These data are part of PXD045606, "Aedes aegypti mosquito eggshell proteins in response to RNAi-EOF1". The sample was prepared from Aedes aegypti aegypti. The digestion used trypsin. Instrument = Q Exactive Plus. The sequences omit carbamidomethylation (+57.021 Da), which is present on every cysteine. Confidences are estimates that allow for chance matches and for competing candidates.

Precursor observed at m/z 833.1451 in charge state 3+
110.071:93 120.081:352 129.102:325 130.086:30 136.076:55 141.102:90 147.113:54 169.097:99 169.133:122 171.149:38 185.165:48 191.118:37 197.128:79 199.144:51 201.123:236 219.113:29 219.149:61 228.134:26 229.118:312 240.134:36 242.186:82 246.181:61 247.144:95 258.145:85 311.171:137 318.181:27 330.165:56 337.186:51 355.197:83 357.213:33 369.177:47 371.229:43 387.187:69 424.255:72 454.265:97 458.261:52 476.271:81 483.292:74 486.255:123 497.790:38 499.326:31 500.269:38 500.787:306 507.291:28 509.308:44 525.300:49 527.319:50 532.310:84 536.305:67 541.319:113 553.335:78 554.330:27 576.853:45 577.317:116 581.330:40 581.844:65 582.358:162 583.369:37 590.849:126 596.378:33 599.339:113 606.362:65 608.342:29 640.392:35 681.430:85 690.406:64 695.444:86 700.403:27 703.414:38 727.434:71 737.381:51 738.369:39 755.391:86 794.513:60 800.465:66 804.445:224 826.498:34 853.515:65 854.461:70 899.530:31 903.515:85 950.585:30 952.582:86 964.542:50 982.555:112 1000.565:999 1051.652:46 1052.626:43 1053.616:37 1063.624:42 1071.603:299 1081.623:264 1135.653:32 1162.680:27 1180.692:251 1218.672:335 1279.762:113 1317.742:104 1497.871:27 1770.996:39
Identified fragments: 120.081 is Imm-F | 129.102 is y1-H2O | 130.086 is y1-NH3 | 141.102 is internal AP-CO | 147.113 is y1 | 169.097 is internal AP | 169.133 is internal PV-CO | 171.149 is internal VV-CO | 191.118 is internal FA-CO | 197.128 is internal PV | 199.144 is internal VV | 201.123 is a2 | 219.113 is internal FA | 219.149 is internal VF-CO | 228.134 is internal NL | 229.118 is b2 | 240.134 is internal TGV-H2O | 242.186 is internal LK | 246.181 is y2 | 247.144 is internal VF | 258.145 is internal TGV | 311.171 is internal PVN | 318.181 is internal VFA | 330.165 is b3 | 355.197 is internal PGTV | 357.213 is y3-H2O | 369.177 is b4-H2O | 371.229 is internal TGVL | 387.187 is b4 | 424.255 is internal PVNL | 454.265 is internal PGTVV | 458.261 is y4-H2O | 476.271 is y4 | 486.255 is b5 | 500.787 is y9^2 | 525.300 is internal PVNLT | 532.310 is b11-H2O^2 | 536.305 is y10^2 | 541.319 is b11^2 | 553.335 is internal PGTVVV | 577.317 is y5 | 581.330 is b6-H2O | 581.844 is b12-H2O^2 | 590.849 is b12^2 | 599.339 is b6 | 690.406 is y6 | 727.434 is b7 | 804.445 is y7 | 903.515 is y8 | 964.542 is b10-H2O | 982.555 is b10 | 1000.565 is y9 | 1071.603 is y10 | 1081.623 is b11 | 1162.680 is b12-H2O | 1180.692 is b12 | 1218.672 is y11 | 1279.762 is b13 | 1317.742 is y12 | 1497.871 is b15 | 1770.996 is y17
What it could be:
1. VETGVLKPGTVVVFAPVNLTTEVK [0.99]
Modified residues: none | Molecular formula: C115H193N27O34 | Matched intensity: 79% | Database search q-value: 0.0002 | Precursor neutral mass: 2496.413 Da | Stretches of unproven order: V1-E2, P8-T10, T21-E22